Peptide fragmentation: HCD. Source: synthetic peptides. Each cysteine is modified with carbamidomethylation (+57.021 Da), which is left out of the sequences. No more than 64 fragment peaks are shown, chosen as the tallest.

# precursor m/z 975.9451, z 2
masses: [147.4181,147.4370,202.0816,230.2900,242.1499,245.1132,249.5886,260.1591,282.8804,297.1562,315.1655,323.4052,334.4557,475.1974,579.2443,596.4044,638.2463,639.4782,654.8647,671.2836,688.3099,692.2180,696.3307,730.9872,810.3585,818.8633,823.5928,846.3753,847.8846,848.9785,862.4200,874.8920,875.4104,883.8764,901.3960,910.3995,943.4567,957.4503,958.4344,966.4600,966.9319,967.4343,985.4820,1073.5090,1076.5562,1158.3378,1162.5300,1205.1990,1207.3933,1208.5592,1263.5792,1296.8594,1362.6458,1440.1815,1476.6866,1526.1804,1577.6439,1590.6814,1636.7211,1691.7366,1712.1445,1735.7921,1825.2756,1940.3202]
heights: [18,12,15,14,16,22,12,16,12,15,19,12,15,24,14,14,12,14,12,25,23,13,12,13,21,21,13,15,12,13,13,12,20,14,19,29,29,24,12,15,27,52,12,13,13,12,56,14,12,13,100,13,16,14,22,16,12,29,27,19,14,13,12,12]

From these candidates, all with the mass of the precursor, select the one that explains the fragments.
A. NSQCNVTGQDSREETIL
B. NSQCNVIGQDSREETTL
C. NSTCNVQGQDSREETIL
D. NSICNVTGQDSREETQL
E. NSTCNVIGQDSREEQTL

Answer: D

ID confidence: near certain
Peak annotations: 1263.5792 = y11, 1162.5300 = y10, 967.4343 = precursor-NH3++, 910.3995 = b16++, 1590.6814 = b14, 966.9319 = precursor-H2O++, 1636.7211 = y14, 671.2836 = b6-NH3, 475.1974 = b4, 688.3099 = b6, 1476.6866 = y13, 818.8633 = y14++, 810.3585 = y14-NH3++, 875.4104 = y15++, 901.3960 = b16-H2O++, 315.1655 = b3, 1691.7366 = b15, 242.1499 = y2-H2O, 260.1591 = y2, 1362.6458 = y12, 297.1562 = b3-H2O, 846.3753 = b8, 202.0816 = b2, 862.4200 = y7